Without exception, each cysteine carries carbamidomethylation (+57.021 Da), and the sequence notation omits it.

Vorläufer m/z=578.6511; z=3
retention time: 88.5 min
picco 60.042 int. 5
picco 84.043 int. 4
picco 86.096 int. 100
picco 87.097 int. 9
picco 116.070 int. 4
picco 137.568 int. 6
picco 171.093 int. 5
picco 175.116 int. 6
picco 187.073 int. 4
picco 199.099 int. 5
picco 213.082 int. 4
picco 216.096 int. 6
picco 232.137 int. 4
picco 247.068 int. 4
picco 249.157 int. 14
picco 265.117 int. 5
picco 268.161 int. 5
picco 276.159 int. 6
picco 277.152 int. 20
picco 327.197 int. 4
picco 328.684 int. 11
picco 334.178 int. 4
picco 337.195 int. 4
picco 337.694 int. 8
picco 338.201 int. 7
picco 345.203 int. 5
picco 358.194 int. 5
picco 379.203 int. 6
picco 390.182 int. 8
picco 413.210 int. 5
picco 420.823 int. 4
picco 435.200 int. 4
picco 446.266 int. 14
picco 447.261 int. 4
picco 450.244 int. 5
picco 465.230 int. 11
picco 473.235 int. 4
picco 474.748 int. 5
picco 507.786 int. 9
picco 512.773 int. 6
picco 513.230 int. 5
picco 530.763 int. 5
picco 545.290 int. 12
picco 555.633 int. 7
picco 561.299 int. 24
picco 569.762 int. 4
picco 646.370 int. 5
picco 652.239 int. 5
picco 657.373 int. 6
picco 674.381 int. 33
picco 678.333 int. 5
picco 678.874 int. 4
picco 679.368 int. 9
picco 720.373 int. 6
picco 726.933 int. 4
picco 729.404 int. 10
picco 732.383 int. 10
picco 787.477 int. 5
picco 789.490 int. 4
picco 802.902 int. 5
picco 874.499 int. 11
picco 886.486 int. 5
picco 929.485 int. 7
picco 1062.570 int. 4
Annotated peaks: [(175.116, "y1"), (446.266, "y4"), (561.299, "y5"), (674.381, "y6"), (337.694, "y6^2"), (787.477, "y7"), (874.499, "y8"), (545.290, "y10^2"), (678.874, "y13^2"), (729.404, "y14^2"), (277.152, "b2"), (732.383, "b7"), (328.684, "y6-18^2"), (929.485, "b9-18"), (249.157, "a2"), (216.096, "int SQ"), (265.117, "int YT"), (84.043, "Imm-Q-17"), (86.096, "Imm-L/I")]
Proposed peptide: IYTPGLSQSILDGITR (prob. 99%)
Mods: none; Elemental formula: C77H128N20O25; Calculated monoisotopic mass: 1732.9359 Da; Share of listed intensity explained: 56%; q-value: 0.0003; Organism: Haloferax mediterranei; Neutral mass: 1732.931 Da

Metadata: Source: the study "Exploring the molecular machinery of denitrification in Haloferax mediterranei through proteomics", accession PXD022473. The material is from Haloferax mediterranei ATCC 33500. Enzyme used for proteolysis: trypsin. The method of fragmentation was CID.